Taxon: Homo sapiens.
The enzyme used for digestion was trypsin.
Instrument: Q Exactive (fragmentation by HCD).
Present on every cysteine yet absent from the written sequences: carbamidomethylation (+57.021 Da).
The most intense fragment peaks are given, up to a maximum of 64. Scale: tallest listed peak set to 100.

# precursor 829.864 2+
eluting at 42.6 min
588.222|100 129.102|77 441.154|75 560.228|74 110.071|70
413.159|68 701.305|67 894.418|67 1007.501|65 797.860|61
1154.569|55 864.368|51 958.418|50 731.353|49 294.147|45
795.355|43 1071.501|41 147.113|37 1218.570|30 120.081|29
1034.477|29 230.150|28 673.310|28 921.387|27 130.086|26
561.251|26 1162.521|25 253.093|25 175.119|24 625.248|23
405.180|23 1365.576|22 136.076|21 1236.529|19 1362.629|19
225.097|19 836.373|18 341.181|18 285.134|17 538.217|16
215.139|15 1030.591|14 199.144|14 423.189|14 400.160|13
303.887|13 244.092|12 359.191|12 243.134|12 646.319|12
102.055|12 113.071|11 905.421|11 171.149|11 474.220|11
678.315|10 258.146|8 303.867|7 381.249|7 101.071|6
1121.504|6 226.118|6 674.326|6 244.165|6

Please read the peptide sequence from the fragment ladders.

The precursor sits at m/z 829.864 with charge 2+, so the neutral mass is 1657.713 Da.

From the C-terminus, the y series, with water plus one proton (19.018) as its origin:
y1 147.113: +128.095 = K
y2 294.147: +147.034 = M(+15.99)
y3 423.189: +129.042 = E
y4 538.217: +115.028 = D
y5 625.248: +87.031 = S
y7 795.355: +170.107 = a gap that fits A + V, or G + L/I (order open)
y8 958.418: +163.063 = Y
y9 1071.501: +113.083 = L/I
y10 1218.570: +147.069 = F
Gap from the last y ion to MH+: 440.15 = an unresolved gap

From the N-terminus, the b series, with one proton (1.007) as its origin:
b? 441.154: +440.147 = an unresolved gap
b? 588.222: +147.068 = F
b? 701.305: +113.083 = L/I
b? 864.368: +163.063 = Y
b? 921.387: +57.019 = G
b? 1034.477: +113.090 = L/I
b? 1121.504: +87.027 = S
b? 1236.529: +115.025 = D
b? 1365.576: +129.047 = E
Mass difference, last b ion to MH+ minus H2O: 275.13 = a gap that fits F + Q, or K + M(+15.99) (order open)

Sequence with mass gaps: {440.147}FLYGLSDEM[Oxidation]K. I and L are not distinguished.

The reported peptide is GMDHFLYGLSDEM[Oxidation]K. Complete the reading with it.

The gap of 440.147 is GMDH, calculated 440.148.
Total: 1657.712 Da calculated, 1657.713 Da from the precursor.

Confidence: 99%
Annotated peaks:
- 588.22: b5
- 129.10: y1-H2O
- 441.15: b4
- 560.23: a5
- 110.07: Imm-H
- 413.16: a4
- 701.31: b6
- 894.42: y8-CH4SO
- 1007.50: y9-CH4SO
- 797.86: p-CH4SO^2+
- 1154.57: y10-CH4SO
- 864.37: b7
- 958.42: y8
- 731.35: y7-CH4SO
- 294.15: y2
- 795.36: y7
- 1071.50: y9
- 147.11: y1
- 1218.57: y10
- 120.08: Imm-F
- 1034.48: b9
- 230.15: y2-CH4SO
- 673.31: a6
- 921.39: b8
- 130.09: y1-NH3
- 561.25: b10^2+
- 253.09: int DH
- 625.25: y5
- 405.18: y3-H2O
- 1365.58: b12
- 136.08: Imm-Y
- 1236.53: b11
- 225.10: int DH-CO
- 836.37: a7
- 285.13: int HF
- 538.22: y4
- 423.19: y3
- 400.16: int DHF
- 359.19: y3-CH4SO
- 646.32: y11-CH4SO^2+
- 102.06: Imm-E
- 474.22: y4-CH4SO
- 678.32: y11^2+
- 258.15: int GLS
- 1121.50: b10